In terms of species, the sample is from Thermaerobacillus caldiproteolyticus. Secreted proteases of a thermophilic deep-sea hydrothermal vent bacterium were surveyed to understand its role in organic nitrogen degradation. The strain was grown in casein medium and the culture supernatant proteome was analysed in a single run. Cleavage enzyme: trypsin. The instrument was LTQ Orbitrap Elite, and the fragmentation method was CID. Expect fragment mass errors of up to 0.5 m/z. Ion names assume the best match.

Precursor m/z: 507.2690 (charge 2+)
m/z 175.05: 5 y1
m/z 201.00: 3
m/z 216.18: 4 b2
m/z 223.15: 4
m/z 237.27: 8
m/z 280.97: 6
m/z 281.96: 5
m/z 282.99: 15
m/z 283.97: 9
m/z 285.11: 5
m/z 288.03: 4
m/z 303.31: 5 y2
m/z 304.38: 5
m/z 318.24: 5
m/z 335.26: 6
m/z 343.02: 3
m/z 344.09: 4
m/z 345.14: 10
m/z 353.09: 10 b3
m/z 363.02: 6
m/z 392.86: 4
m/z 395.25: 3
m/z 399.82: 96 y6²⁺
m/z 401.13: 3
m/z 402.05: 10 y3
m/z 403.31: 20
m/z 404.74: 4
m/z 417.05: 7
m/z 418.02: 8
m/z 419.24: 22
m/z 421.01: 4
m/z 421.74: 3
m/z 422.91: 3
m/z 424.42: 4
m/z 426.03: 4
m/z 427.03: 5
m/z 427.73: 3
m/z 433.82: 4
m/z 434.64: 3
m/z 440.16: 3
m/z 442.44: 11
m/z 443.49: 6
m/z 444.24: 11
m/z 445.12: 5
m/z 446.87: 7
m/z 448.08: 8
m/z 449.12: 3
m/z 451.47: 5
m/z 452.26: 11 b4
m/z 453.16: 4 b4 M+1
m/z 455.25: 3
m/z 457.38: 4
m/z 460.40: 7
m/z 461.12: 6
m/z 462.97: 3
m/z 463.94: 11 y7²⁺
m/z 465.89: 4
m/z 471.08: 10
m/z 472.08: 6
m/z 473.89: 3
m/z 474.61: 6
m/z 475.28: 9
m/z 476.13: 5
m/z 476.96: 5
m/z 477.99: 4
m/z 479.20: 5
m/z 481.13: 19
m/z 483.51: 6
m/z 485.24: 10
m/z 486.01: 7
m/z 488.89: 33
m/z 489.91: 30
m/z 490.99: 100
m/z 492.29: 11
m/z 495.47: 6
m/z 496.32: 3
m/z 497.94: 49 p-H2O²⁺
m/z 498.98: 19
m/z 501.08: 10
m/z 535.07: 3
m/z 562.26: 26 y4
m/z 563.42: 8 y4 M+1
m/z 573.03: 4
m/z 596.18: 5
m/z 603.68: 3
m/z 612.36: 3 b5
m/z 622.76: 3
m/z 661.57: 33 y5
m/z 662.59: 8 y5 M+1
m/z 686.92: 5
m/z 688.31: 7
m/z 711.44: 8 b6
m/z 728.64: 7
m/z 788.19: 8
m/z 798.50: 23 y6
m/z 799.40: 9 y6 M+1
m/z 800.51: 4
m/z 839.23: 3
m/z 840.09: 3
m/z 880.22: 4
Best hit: SQHVC[Carbamidomethyl]VKR - very strong, 99%
PTMs: carbamidomethylation on C5 | Elemental formula: C41H72N16O12S | Theoretical neutral mass: 1012.5236 Da | From protein: Acyl-CoA thioester hydrolase (HNR31_002263, A0A7V9Z7P3) | Precursor neutral mass: 1012.523 Da